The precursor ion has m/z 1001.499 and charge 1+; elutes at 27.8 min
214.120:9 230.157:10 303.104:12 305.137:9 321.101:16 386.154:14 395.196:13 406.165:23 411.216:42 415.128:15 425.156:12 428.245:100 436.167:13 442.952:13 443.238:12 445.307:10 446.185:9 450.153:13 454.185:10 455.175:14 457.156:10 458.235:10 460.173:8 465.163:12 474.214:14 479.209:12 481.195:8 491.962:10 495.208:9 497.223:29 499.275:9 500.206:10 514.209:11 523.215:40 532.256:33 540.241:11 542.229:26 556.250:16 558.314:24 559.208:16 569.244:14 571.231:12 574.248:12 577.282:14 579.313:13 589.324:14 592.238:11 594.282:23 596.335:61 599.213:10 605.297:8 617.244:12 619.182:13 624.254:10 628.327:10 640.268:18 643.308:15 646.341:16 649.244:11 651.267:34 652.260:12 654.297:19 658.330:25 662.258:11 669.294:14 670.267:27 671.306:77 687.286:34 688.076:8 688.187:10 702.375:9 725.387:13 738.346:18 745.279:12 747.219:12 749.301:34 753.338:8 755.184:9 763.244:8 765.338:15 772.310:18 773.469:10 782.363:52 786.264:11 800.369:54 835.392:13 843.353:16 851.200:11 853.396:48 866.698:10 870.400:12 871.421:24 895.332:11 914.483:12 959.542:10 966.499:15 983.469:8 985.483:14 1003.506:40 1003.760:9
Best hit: FEEPAPQAL
Chance of being right: 0.90
Mods: none
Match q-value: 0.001
Protein: F-BAR and double SH3 domains protein 1 (FCHSD1, Q86WN1)
Protein's organism: Homo sapiens
Measured neutral mass: 1000.492 Da
What each peak is: 395.20 internal EPAP, 406.17 b3, 411.22 y4-17, 428.25 y4, 499.28 y5, 556.25 b5-18, 574.25 b5, 579.31 y6-17, 596.34 y6, 643.31 a6, 671.31 b6, 725.39 y7, 782.36 b7-17, 853.40 b8-17, 870.40 b8, 983.47 p-18

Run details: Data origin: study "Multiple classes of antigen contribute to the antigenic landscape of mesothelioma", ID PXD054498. The biological source of the sample is Homo sapiens. Recorded for this sample: material: pleural effusion cells; clinical group: epithelioid malignant pleural mesothelioma; extract: HLA class I peptides (W6/32 immunoprecipitation). Undigested sample; no protease applied. The peptides were measured on Bruker Daltonics timsTOF series.